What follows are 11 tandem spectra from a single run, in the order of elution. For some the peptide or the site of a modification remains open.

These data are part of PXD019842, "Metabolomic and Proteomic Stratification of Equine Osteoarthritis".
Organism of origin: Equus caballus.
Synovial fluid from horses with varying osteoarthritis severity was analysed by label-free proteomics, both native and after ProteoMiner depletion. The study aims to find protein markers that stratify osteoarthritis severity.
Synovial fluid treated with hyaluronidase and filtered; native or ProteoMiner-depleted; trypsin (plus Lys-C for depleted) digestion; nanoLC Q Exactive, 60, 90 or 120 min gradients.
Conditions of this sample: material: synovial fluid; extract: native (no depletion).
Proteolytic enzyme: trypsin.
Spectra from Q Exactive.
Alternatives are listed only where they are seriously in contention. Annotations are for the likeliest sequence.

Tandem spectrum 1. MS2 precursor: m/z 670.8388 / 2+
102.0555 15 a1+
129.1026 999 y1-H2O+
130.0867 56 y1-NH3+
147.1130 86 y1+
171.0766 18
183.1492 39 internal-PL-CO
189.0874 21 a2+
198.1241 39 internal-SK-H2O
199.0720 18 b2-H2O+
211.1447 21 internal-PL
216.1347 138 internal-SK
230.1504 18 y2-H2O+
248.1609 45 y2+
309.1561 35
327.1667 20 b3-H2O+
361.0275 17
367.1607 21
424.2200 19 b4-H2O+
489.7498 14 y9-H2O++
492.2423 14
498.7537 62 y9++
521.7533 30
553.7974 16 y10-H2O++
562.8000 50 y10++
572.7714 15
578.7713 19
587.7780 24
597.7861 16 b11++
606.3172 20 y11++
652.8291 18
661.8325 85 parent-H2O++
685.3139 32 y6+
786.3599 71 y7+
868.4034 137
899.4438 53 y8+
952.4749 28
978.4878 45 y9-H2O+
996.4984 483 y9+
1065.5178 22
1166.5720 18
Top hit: ESKPLTGEQTTK with a sodium ion in place of a proton (+21.982 Da); the site is not settled
Probability correct: 90%
Other candidates: none
Protein match: Fibronectin (FN1, Q28377)

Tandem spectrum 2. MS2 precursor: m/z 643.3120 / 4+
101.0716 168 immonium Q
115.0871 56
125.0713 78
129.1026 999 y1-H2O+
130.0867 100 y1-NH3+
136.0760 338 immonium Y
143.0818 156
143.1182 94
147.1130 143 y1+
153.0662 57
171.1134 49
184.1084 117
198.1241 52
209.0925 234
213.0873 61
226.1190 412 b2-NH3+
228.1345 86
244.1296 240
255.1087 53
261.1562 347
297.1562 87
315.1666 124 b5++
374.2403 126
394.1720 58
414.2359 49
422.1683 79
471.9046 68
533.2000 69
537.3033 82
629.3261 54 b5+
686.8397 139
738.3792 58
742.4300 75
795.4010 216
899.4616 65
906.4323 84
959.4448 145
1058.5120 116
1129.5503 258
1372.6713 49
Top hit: KNLE[+57.0215]SVLSYPM[+15.9949]NFAC[+57.0215]VHQTMK
Probability correct: 20%
Other candidates: NLVGHQRIHTGEKPYGC[+57.0215]NDC[+57.0215]SK (prob. 10%); KNLE[+57.0215]SVLSYPMNFAC[+57.0215]VHQTM[+15.9949]K (prob. 10%); KNLE[+57.0215]SVLSYP[+15.9949]MNFAC[+57.0215]VHQTMK (prob. 5%)

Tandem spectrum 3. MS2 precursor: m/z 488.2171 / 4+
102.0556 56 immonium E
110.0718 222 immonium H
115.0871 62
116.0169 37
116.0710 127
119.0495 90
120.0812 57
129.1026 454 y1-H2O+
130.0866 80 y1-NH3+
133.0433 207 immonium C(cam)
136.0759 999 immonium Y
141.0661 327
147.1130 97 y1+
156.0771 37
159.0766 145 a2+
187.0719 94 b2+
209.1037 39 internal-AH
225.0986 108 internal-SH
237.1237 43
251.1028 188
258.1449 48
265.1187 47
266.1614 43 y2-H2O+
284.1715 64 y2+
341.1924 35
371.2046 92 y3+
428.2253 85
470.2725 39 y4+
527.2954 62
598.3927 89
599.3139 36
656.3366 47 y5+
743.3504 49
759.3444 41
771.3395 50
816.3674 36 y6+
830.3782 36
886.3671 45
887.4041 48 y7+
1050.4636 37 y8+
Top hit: ADYEAHNVYAC[+57.0215]E[+57.0215]VSHK
Probability correct: 40%
Other candidates: ADYEAHNVYAC[+57.0215]EVSH[+57.0215]K (prob. 20%); ADYEAH[+57.0215]NVYAC[+57.0215]EVSHK (prob. 5%)

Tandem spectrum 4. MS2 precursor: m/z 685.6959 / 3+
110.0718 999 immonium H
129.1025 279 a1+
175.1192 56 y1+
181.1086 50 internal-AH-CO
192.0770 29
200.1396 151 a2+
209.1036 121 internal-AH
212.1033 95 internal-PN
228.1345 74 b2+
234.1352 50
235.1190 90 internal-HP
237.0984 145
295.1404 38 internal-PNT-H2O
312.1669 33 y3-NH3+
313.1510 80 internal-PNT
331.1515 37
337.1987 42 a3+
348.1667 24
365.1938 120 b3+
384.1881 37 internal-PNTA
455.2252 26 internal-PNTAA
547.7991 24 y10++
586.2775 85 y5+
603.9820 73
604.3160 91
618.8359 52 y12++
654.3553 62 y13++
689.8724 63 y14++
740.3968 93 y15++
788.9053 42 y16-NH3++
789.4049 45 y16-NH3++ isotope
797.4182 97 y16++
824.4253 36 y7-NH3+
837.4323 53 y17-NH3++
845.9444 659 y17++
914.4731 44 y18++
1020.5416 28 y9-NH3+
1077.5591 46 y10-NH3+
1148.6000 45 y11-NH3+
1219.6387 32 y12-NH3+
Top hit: [+57.0215]-VAHPNTAAAAGPVVRPC[+57.0215]PGR
Probability correct: 70%
Other candidates: none

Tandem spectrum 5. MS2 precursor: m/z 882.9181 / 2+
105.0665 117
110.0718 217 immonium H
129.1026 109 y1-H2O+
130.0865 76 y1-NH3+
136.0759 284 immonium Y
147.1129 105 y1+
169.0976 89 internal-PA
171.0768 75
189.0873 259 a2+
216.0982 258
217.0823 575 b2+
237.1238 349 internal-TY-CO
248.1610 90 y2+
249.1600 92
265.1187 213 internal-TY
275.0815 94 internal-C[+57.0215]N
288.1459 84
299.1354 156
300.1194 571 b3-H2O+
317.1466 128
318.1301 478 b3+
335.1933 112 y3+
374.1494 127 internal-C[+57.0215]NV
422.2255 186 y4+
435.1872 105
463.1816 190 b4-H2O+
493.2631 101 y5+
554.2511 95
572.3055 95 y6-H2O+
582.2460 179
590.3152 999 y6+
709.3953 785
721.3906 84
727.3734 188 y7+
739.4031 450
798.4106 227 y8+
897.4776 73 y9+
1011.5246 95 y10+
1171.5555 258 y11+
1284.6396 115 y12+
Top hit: SQ[+0.9840]TYIC[+57.0215]NVAHPASSTK
Probability correct: 95%
Other candidates: none
Mass error: +3.8 ppm; Matched intensity: 71%; Backbone bonds with an ion: 14 of 15

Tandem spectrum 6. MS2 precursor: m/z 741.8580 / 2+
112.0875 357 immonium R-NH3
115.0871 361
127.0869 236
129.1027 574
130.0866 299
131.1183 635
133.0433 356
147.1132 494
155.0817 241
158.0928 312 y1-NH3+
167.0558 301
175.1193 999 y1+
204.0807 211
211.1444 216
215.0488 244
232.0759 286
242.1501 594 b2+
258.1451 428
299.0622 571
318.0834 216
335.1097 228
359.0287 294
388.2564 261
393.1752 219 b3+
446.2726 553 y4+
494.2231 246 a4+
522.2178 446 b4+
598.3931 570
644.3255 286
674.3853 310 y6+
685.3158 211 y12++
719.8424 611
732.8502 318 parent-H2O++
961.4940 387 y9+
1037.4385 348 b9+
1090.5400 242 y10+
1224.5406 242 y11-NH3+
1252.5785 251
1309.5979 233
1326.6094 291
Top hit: IQEEGTEVELTGR with a sodium ion in place of a proton (+21.982 Da); the site is not settled
Probability correct: 90%
Other candidates: none
Protein match: Alpha-2-macroglobulin (A2M, F6RI47)

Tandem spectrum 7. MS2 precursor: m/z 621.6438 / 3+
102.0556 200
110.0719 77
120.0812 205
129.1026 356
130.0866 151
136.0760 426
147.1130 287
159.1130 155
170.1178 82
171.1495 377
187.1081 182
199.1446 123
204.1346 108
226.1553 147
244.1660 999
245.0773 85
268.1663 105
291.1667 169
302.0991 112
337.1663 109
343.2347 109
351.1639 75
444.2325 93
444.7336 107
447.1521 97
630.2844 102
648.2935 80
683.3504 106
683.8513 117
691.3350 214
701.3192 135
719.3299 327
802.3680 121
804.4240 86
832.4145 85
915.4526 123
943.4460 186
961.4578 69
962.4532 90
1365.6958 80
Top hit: unidentified

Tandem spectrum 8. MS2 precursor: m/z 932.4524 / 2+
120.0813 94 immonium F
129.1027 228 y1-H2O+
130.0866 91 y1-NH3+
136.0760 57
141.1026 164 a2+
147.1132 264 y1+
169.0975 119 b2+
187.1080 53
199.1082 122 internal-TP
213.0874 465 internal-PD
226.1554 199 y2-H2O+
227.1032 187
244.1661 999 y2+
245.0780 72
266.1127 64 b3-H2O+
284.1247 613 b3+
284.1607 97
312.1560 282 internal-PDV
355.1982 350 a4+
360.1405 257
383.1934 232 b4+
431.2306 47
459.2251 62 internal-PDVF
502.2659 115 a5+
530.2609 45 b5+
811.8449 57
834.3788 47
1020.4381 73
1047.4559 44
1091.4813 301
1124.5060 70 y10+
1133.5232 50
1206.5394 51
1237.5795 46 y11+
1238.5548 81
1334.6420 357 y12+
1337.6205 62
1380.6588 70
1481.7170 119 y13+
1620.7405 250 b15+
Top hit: APDVFPLTIC[+57.0215]GNTPDPK and a sodium ion in place of a proton (+21.982 Da), position not fixed by the fragments
Probability correct: 90%
Other candidates: none
Protein match: Immunoglobulin heavy constant mu (IGHM, H9GZQ9)

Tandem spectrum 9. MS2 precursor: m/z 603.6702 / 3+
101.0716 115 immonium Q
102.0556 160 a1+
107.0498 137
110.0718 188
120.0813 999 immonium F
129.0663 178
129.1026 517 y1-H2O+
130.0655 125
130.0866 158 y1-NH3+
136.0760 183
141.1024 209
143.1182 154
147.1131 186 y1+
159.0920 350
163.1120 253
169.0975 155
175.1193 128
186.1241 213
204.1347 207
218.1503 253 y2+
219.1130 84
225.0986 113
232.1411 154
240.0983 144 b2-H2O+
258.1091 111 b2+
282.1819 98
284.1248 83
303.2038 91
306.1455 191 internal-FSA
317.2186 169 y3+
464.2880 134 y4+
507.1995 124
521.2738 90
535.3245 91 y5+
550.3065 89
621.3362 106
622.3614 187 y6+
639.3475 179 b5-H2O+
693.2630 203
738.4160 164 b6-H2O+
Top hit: EQLK[+57.0215]TVLGNFSAFVAK
Probability correct: 30%
Other candidates: none

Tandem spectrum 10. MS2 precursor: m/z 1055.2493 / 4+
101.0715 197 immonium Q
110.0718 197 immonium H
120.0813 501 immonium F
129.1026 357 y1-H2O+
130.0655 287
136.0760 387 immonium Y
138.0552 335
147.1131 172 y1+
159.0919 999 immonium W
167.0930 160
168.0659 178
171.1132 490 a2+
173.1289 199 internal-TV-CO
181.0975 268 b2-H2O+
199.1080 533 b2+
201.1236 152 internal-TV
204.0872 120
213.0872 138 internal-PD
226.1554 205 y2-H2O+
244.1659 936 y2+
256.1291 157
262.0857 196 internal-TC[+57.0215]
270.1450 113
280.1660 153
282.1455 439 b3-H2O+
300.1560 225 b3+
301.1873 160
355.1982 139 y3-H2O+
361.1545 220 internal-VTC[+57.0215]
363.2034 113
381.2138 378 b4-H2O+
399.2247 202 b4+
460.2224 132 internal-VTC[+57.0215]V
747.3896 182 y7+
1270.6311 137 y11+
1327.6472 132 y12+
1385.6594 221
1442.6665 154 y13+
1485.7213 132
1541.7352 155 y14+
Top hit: TPTVTC[+57.0215]VVVDVGHDFPDVQFNWYVDGVETH[+57.0215]TATTEPK
Probability correct: 20%
Other candidates: TPTVTC[+57.0215]VVVDVGHDFPDVQFNWYVDGVE[+57.0215]THTATTEPK (prob. 5%)

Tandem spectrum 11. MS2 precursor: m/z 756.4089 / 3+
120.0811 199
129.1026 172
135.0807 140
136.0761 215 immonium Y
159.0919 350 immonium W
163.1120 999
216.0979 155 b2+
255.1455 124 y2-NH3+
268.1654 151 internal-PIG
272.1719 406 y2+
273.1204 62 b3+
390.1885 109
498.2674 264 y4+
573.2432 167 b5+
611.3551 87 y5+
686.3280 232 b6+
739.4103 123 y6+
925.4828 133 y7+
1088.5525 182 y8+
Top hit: [+57.0215]-SAGWNIPIGLLYWQLPEPR
Probability correct: 75%
Other candidates: none